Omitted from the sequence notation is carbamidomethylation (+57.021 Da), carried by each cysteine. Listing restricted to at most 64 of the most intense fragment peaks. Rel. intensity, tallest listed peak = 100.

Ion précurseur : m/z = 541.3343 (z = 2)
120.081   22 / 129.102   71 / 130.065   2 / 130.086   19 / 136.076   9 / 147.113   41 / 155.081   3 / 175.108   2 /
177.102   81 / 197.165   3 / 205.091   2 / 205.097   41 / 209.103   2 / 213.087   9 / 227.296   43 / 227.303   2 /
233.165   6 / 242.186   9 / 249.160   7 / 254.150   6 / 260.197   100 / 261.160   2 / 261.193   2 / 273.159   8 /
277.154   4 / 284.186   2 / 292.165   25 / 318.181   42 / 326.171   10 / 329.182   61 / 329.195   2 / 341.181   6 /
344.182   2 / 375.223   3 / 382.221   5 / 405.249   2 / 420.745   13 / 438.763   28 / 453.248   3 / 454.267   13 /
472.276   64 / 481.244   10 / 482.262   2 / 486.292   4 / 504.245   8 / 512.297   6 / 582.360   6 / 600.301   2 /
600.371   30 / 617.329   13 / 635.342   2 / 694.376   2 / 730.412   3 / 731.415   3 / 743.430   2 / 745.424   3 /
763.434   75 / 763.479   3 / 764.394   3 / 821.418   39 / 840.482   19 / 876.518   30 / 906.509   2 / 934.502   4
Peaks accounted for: [(147.113, "y1+"), (260.197, "y2+"), (486.292, "y4+"), (743.430, "y7+"), (840.482, "y8+"), (420.745, "y8++"), (242.186, "b2+"), (129.102, "y1-H2O+"), (130.086, "y1-NH3+")]
What it could be:
1. KIPSGLPELK, 99%
Modifications: none
Formula: C50H88N12O14
Calculated monoisotopic mass: 1080.6543 Da
Precursor error: -0.2 ppm
Matched intensity: 27%
Cleavages seen: 5 of 9
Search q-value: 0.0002
Protein's organism: Homo sapiens
Measured neutral mass: 1080.654 Da
Order not shown by the fragments: K1-I2, S4-L6, P7-E8
Probable co-eluting peptide: GFIYKPDLK (2+), giving b2+ 205.097, b3+ 318.181, y3+ 375.223, y4+ 472.276, b4+ 481.244, y5+ 600.371, y6+ 763.434, b7+ 821.418, y7+ 876.518, b8+ 934.502

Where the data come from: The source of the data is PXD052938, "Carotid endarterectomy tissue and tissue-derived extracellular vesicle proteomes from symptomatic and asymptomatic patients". The analysed material came from Homo sapiens. Proteins were proteolysed with trypsin. Which instrument and fragmentation? Orbitrap Exploris 480 and HCD.